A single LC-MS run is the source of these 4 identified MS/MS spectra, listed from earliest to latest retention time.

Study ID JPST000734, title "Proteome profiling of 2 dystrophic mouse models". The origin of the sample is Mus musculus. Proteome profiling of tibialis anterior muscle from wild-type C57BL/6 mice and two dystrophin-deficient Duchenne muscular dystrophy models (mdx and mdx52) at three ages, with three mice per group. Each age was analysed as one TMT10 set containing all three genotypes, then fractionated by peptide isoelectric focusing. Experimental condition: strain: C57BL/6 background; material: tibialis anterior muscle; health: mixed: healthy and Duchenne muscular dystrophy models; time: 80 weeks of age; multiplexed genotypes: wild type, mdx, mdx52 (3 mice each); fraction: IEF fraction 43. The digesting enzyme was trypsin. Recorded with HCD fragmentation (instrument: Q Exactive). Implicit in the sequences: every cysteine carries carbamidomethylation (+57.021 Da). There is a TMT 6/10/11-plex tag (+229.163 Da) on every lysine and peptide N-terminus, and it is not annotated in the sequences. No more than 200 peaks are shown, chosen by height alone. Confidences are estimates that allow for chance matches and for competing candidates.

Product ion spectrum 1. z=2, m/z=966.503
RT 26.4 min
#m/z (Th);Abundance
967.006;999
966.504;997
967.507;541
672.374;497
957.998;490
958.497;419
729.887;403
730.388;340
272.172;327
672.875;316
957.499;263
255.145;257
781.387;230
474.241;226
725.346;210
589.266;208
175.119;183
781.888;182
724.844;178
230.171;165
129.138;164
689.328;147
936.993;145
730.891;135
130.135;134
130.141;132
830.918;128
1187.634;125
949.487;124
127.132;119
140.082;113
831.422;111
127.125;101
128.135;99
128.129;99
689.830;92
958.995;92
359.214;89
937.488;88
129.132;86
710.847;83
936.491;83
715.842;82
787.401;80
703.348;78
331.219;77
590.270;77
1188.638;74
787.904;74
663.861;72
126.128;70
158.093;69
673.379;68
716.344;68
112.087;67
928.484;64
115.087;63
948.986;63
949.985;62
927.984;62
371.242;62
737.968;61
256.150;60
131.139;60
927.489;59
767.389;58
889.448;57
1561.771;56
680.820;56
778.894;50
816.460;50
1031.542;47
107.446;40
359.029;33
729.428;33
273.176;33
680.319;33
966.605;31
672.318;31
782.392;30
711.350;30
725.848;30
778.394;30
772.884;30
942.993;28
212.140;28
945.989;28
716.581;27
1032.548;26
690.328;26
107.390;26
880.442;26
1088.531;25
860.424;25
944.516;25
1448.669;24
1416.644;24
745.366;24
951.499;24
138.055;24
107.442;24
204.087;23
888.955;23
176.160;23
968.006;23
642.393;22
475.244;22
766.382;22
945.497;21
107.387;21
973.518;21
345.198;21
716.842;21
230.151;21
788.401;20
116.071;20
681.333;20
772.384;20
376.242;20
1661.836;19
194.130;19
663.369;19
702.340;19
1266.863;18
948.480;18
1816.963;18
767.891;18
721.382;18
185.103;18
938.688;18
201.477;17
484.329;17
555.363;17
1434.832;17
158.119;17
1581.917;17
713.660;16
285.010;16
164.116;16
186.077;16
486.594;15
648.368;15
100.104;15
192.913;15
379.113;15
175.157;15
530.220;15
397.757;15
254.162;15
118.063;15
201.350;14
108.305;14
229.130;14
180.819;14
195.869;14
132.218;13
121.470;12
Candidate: EDDRGVSQSSSALVPR, high, 99%
Peak identities: 112.087 is imm R-NH3 | 126.128 is reporter ion | 127.125 is reporter ion | 127.132 is reporter ion | 128.129 is reporter ion | 128.135 is reporter ion | 129.132 is reporter ion | 129.138 is reporter ion | 130.135 is reporter ion | 130.141 is reporter ion | 131.139 is reporter ion | 158.093 is y1-NH3 | 175.119 is y1 | 230.171 is tag ion | 254.162 is y2-H2O | 255.145 is y2-NH3 | 256.150 is y2-NH3 13C | 272.172 is y2 | 273.176 is y2 13C | 331.219 is a1 | 359.214 is b1 | 371.242 is y3 | 474.241 is b2 | 475.244 is b2 13C | 484.329 is y4 | 555.363 is y5 | 589.266 is b3 | 590.270 is b3 13C | 642.393 is y6 | 663.369 is y13-H2O²⁺ | 663.861 is y13-NH3²⁺ | 672.374 is y13²⁺ | 672.875 is y13²⁺ 13C | 673.379 is y13²⁺ 13C2 | 680.319 is b11-H2O²⁺ | 680.820 is b11-NH3²⁺ | 689.328 is b11²⁺ | 689.830 is b11²⁺ 13C | 690.328 is b11²⁺ 13C2 | 715.842 is b12-H2O²⁺ | 716.344 is b12-H2O²⁺ 13C | 716.842 is b12-H2O²⁺ 13C2 | 721.382 is y14-NH3²⁺ | 724.844 is b12²⁺ | 725.346 is b12²⁺ 13C | 725.848 is b12²⁺ 13C2 | 729.428 is y7 | 729.887 is y14²⁺ | 730.388 is y14²⁺ 13C | 730.891 is y14²⁺ 13C2 | 745.366 is b4 | 772.384 is b13-H2O²⁺ | 772.884 is b13-NH3²⁺ | 778.394 is y15-H2O²⁺ | 778.894 is y15-NH3²⁺ | 781.387 is b13²⁺ | 781.888 is b13²⁺ 13C | 782.392 is b13²⁺ 13C2 | 787.401 is y15²⁺ | 787.904 is y15²⁺ 13C | 788.401 is y15²⁺ 13C2 | 816.460 is y8 | 830.918 is b14²⁺ | 831.422 is b14²⁺ 13C | 927.489 is y9-NH3 | 944.516 is y9 | 957.499 is precursor-H2O²⁺ | 957.998 is precursor-NH3²⁺ | 958.497 is precursor-NH3²⁺ 13C | 958.995 is precursor-NH3²⁺ 13C2 | 966.504 is precursor²⁺ | 967.006 is precursor²⁺ 13C | 967.507 is precursor²⁺ 13C2 | 968.006 is precursor²⁺ 13C3 | 1031.542 is y10 | 1032.548 is y10 13C | 1187.634 is y12 | 1188.638 is y12 13C | 1448.669 is b12 | 1561.771 is b13

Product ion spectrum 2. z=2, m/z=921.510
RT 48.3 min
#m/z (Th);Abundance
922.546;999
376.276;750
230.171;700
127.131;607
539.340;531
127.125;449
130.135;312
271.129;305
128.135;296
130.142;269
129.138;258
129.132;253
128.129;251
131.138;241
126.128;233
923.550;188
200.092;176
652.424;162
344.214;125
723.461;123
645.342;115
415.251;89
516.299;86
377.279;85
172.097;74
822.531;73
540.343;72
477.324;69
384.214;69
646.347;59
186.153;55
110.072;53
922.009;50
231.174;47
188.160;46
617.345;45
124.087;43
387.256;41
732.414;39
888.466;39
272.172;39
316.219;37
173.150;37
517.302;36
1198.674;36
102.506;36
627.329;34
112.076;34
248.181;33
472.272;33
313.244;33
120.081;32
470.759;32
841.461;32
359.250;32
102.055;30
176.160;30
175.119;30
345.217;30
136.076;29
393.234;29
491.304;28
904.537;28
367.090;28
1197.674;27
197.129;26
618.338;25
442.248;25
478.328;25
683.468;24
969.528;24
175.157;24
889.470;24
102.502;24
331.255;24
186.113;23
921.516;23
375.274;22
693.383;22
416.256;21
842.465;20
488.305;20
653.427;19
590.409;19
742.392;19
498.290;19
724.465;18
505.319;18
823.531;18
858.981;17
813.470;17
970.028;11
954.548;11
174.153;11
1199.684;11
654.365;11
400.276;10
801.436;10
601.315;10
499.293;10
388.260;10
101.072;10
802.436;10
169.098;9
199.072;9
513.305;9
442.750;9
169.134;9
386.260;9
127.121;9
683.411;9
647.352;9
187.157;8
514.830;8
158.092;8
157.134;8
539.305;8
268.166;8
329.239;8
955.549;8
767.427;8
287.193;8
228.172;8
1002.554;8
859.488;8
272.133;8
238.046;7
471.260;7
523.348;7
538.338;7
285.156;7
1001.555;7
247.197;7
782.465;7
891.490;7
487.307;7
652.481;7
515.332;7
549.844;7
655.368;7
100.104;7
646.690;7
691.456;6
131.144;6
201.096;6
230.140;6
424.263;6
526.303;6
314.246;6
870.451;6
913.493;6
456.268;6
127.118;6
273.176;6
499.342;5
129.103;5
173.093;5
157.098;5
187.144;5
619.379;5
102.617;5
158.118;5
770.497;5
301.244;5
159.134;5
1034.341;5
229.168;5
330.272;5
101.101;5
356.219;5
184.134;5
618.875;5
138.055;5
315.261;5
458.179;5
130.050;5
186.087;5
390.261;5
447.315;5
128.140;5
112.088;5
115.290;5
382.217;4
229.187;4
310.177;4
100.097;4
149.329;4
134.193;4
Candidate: NATEPVISFYDK, high, 99%
Peak identities: 102.055 is imm E | 120.081 is imm F | 126.128 is reporter ion | 127.118 is reporter ion | 127.121 is reporter ion | 127.125 is reporter ion | 127.131 is reporter ion | 128.129 is reporter ion | 128.135 is reporter ion | 128.140 is reporter ion | 129.132 is reporter ion | 129.138 is reporter ion | 130.135 is reporter ion | 130.142 is reporter ion | 131.138 is reporter ion | 131.144 is reporter ion | 136.076 is imm Y | 230.171 is tag ion | 231.174 is tag ion 13C | 316.219 is a1 | 344.214 is b1 | 345.217 is b1 13C | 359.250 is y1-NH3 | 376.276 is y1 | 377.279 is y1 13C | 387.256 is a2 | 388.260 is a2 13C | 415.251 is b2 | 416.256 is b2 13C | 488.305 is a3 | 491.304 is y2 | 498.290 is b3-H2O | 499.293 is b3-H2O 13C | 516.299 is b3 | 517.302 is b3 13C | 617.345 is a4 | 627.329 is b4-H2O | 645.342 is b4 | 646.347 is b4 13C | 647.352 is b4 13C2 | 654.365 is y3 | 655.368 is y3 13C | 742.392 is b5 | 801.436 is y4 | 802.436 is y4 13C | 813.470 is a6 | 841.461 is b6 | 842.465 is b6 13C | 870.451 is y5-H2O | 888.466 is y5 | 889.470 is y5 13C | 954.548 is b7 | 955.549 is b7 13C | 1001.555 is y6 | 1002.554 is y6 13C | 1197.674 is y8 | 1198.674 is y8 13C | 1199.684 is y8 13C2

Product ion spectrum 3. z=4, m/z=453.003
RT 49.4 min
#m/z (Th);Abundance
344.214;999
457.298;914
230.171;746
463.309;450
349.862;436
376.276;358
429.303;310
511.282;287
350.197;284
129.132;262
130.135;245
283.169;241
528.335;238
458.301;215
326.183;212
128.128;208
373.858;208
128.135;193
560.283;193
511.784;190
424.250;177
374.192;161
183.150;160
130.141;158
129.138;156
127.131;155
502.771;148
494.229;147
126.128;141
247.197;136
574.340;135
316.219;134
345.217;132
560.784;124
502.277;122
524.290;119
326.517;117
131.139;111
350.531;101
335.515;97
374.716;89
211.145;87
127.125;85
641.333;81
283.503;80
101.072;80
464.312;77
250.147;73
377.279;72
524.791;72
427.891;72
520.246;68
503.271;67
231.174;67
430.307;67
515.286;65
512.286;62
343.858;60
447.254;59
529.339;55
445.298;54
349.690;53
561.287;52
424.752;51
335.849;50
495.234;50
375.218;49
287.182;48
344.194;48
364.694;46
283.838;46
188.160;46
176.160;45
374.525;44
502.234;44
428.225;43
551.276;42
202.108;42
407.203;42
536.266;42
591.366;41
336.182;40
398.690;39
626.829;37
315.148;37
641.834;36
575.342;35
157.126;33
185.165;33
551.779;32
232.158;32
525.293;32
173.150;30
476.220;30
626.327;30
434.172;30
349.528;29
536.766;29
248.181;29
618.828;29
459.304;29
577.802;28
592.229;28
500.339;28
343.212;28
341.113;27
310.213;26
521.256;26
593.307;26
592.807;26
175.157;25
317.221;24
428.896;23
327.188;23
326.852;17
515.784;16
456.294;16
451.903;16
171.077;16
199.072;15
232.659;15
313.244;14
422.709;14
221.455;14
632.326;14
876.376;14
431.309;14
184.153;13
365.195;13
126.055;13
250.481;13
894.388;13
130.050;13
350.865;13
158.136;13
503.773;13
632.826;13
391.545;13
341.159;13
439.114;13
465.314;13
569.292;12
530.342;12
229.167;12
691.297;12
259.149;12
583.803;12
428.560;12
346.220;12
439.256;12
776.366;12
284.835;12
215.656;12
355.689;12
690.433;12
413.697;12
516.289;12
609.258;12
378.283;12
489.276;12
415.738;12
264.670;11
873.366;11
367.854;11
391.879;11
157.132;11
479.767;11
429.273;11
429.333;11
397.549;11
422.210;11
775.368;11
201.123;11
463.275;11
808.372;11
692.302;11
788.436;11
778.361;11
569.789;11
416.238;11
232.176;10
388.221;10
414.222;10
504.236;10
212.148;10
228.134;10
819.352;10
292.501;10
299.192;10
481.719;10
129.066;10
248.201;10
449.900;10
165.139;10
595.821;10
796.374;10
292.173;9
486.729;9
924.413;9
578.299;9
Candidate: NLAPLVEDVQSK with a calcium ion in place of two protons (+37.947 Da) (unlocalised), fairly high, 90%
Peak identities: 101.072 is imm Q | 126.128 is reporter ion | 127.125 is reporter ion | 127.131 is reporter ion | 128.128 is reporter ion | 128.135 is reporter ion | 129.132 is reporter ion | 129.138 is reporter ion | 130.135 is reporter ion | 130.141 is reporter ion | 131.139 is reporter ion | 183.150 is internal-PL-CO | 184.153 is internal-PL-CO 13C | 211.145 is internal-PL | 212.148 is internal-PL 13C | 228.134 is internal-VQ | 230.171 is tag ion | 231.174 is tag ion 13C | 232.158 is y2²⁺ | 232.176 is tag ion 13C2 | 232.659 is y2²⁺ 13C | 287.182 is y3-H2O²⁺ | 310.213 is internal-PLV | 316.219 is a1 | 317.221 is a1 13C | 344.214 is b1 | 345.217 is b1 13C | 346.220 is b1 13C2 | 376.276 is y1 | 377.279 is y1 13C | 378.283 is y1 13C2 | 413.697 is y5-NH3²⁺ | 422.210 is y5²⁺ | 429.303 is a2 | 430.307 is a2 13C | 431.309 is a2 13C2 | 439.256 is internal-PLVE | 445.298 is y2-H2O | 457.298 is b2 | 458.301 is b2 13C | 459.304 is b2 13C2 | 463.309 is y2 | 464.312 is y2 13C | 465.314 is y2 13C2 | 486.729 is y6²⁺ | 500.339 is a3 | 528.335 is b3 | 529.339 is b3 13C | 530.342 is b3 13C2 | 536.266 is y7²⁺ | 536.766 is y7²⁺ 13C | 574.340 is y3-NH3 | 575.342 is y3-NH3 13C | 583.803 is y8-H2O²⁺ | 591.366 is y3 | 592.229 is internal-PLVED[+37.9469] | 592.807 is y8²⁺ | 593.307 is y8²⁺ 13C | 632.326 is y9-H2O²⁺ | 632.826 is y9-H2O²⁺ 13C | 641.333 is y9²⁺ | 641.834 is y9²⁺ 13C | 690.433 is y4 | 691.297 is internal-PLVED[+37.9469]V | 692.302 is internal-PLVED[+37.9469]V 13C

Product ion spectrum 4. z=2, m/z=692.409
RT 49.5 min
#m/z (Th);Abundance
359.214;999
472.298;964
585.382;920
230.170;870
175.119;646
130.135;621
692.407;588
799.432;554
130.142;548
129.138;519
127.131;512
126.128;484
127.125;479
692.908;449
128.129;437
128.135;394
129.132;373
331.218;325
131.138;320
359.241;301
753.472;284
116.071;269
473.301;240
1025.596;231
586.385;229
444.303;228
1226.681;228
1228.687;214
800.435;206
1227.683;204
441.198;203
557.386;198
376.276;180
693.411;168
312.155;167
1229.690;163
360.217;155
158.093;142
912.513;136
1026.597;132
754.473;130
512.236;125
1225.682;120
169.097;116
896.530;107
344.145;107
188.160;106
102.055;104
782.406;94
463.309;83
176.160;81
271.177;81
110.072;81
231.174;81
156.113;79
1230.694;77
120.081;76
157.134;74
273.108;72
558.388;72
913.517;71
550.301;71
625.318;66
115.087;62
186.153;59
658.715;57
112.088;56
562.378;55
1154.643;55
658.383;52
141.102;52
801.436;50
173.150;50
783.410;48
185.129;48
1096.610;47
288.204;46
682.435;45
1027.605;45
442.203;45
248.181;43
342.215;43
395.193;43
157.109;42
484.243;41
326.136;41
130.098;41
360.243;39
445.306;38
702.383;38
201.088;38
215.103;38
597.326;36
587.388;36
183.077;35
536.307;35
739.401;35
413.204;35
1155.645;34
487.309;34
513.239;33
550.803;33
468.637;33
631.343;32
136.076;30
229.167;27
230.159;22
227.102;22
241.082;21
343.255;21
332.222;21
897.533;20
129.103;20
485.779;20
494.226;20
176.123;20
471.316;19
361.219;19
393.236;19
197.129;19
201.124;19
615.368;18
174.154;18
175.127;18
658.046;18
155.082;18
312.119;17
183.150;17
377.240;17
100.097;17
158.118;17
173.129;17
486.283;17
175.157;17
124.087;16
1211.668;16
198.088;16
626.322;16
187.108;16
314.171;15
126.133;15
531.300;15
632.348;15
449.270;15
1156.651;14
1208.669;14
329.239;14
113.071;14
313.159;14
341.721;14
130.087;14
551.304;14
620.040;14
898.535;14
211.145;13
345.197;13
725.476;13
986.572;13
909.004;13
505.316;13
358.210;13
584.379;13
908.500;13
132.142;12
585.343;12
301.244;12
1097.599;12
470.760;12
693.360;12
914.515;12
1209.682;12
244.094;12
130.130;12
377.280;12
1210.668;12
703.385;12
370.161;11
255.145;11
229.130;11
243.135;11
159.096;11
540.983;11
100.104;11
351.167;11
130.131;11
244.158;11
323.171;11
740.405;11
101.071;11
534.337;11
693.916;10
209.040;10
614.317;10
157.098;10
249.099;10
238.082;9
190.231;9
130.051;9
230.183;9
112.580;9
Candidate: ELIPAE[+14.0157]EALR, fairly high, 85%
Peak identities: 102.055 is imm E | 112.088 is imm R-NH3 | 126.128 is reporter ion | 126.133 is reporter ion | 127.125 is reporter ion | 127.131 is reporter ion | 128.129 is reporter ion | 128.135 is reporter ion | 129.132 is reporter ion | 129.138 is reporter ion | 130.130 is reporter ion | 130.131 is reporter ion | 130.135 is reporter ion | 130.142 is reporter ion | 131.138 is reporter ion | 132.142 is reporter ion 13C | 141.102 is internal-PA-CO | 157.109 is y1-H2O | 157.134 is internal-AL-CO | 158.093 is y1-NH3 | 159.096 is y1-NH3 13C | 169.097 is internal-PA | 175.119 is y1 | 176.123 is y1 13C | 183.077 is internal-EA-H2O | 183.150 is internal-IP-CO | 185.129 is internal-AL | 187.108 is internal-AE[+14.0157]-CO | 201.088 is internal-EA | 211.145 is internal-IP | 215.103 is internal-AE[+14.0157] | 230.170 is tag ion | 231.174 is tag ion 13C | 271.177 is y2-NH3 | 273.108 is internal-E[+14.0157]E | 288.204 is y2 | 312.155 is internal-PAE[+14.0157] | 313.159 is internal-PAE[+14.0157] 13C | 314.171 is internal-EAL | 326.136 is internal-AE[+14.0157]E-H2O | 331.218 is a1 | 332.222 is a1 13C | 342.215 is y3-NH3 | 344.145 is internal-AE[+14.0157]E | 359.214 is b1 | 359.241 is y3 | 360.217 is b1 13C | 360.243 is y3 13C | 361.219 is b1 13C2 | 441.198 is internal-PAE[+14.0157]E | 442.203 is internal-PAE[+14.0157]E 13C | 444.303 is a2 | 445.306 is a2 13C | 472.298 is b2 | 473.301 is b2 13C | 512.236 is internal-PAE[+14.0157]EA | 513.239 is internal-PAE[+14.0157]EA 13C | 557.386 is a3 | 558.388 is a3 13C | 585.382 is b3 | 586.385 is b3 13C | 587.388 is b3 13C2 | 614.317 is y5-NH3 | 625.318 is internal-PAE[+14.0157]EAL | 626.322 is internal-PAE[+14.0157]EAL 13C | 631.343 is y5 | 632.348 is y5 13C | 682.435 is b4 | 692.407 is precursor²⁺ | 692.908 is precursor²⁺ 13C | 693.411 is precursor²⁺ 13C2 | 693.916 is precursor²⁺ 13C3 | 702.383 is y6 | 703.385 is y6 13C | 725.476 is a5 | 753.472 is b5 | 754.473 is b5 13C | 782.406 is y7-NH3 | 783.410 is y7-NH3 13C | 799.432 is y7 | 800.435 is y7 13C | 801.436 is y7 13C2 | 896.530 is b6 | 897.533 is b6 13C | 898.535 is b6 13C2 | 912.513 is y8 | 913.517 is y8 13C | 914.515 is y8 13C2 | 1025.596 is y9 | 1026.597 is y9 13C | 1027.605 is y9 13C2 | 1096.610 is b8